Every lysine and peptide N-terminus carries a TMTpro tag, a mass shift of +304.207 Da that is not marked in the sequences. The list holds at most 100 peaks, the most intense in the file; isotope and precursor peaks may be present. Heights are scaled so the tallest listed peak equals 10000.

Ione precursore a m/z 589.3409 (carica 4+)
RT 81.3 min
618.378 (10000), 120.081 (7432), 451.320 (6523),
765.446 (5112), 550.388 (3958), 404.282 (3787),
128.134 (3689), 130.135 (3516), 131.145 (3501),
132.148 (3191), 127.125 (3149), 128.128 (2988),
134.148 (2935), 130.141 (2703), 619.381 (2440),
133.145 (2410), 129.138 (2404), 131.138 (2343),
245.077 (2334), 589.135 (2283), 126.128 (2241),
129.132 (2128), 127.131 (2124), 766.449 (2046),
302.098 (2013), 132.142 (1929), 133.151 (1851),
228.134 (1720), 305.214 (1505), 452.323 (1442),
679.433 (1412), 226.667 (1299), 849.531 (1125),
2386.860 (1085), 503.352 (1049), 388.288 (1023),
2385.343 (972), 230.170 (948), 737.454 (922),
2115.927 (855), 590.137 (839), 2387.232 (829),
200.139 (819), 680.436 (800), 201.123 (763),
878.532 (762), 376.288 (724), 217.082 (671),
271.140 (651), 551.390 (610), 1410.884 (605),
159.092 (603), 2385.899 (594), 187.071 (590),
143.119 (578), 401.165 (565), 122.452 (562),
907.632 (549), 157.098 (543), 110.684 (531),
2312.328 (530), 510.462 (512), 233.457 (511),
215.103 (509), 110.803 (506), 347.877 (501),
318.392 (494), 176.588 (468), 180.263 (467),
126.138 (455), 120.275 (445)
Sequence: VVDFIDEGVNIGLEVK
Assignment confidence: 99%
Other contenders: n/a
Formula: C95[13C]14H178N20[15N]4O32
Precursor error: -1.9 ppm
Matched intensity: 84%
Backbone bonds with an ion: 9 of 15
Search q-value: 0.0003
Peak labels: 451.320: y1; 550.388: y2; 679.433: y3; 849.531: y5; 404.282: b1; 503.352: b2; 618.378: b3; 765.446: b4; 878.532: b5; 376.288: a1; 737.454: a4; 157.098: int(GV); 187.071: int(EG); 200.139: int(NI-CO); 215.103: int(VD); 217.082: int(DE-CO); 228.134: int(NI); 245.077: int(DE); 271.140: int(GVN); 302.098: int(DEG); 401.165: int(DEGV); 120.081: imm(F); 305.214: intact tag; 126.128: reporter ion; 127.125: reporter ion; 127.131: reporter ion; 128.128: reporter ion; 128.134: reporter ion; 129.132: reporter ion; 129.138: reporter ion; 130.135: reporter ion; 130.141: reporter ion; 131.138: reporter ion; 131.145: reporter ion; 132.142: reporter ion; 132.148: reporter ion; 133.145: reporter ion; 133.151: reporter ion; 134.148: reporter ion; 452.323: y1+i; 551.390: y2+i; 619.381: b3+i; 680.436: y3+i; 766.449: b4+i

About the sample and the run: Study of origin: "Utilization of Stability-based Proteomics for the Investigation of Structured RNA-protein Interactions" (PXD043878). The sample material stems from Homo sapiens. Protein cleavage by trypsin. The spectra come from Orbitrap Exploris 480, and fragmentation was by HCD.